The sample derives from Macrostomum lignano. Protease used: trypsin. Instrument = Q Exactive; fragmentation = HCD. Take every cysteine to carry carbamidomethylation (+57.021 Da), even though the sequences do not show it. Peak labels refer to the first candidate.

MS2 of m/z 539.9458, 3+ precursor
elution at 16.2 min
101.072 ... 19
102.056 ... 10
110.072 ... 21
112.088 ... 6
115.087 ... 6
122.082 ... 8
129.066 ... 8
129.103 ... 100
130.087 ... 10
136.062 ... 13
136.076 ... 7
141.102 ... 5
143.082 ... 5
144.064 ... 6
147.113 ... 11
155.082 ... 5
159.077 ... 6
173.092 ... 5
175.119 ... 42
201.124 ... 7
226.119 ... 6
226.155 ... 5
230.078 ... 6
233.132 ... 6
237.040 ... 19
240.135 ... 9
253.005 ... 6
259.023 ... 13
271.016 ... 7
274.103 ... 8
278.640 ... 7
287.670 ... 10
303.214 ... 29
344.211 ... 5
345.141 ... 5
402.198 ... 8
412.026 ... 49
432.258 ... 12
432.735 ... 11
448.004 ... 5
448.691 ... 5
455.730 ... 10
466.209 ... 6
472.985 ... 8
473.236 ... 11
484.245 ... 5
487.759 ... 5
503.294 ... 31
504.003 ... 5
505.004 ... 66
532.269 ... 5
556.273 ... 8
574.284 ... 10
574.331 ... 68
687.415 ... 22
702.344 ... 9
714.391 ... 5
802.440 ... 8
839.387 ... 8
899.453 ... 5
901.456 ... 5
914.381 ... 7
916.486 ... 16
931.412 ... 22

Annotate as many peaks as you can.
175.119	y1
303.214	y2
432.258	y3
503.294	y4
574.331	y5
287.670	y5^2+
687.415	y6
344.211	y6^2+
802.440	y7
916.486	y8
402.198	b4
473.236	b5
574.284	b6
702.344	b7
931.412	b9
466.209	b9^2+
899.453	y8-17
556.273	b6-18
278.640	b6-18^2+
914.381	b9-17
274.103	SGE internal
345.141	SGEA internal
101.072	imm Q
102.056	imm E
112.088	imm R-17

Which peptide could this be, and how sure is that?
KSGEATQNDLAAEKR [confident]

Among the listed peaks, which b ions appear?
b4, b5, b6, b7 and b9.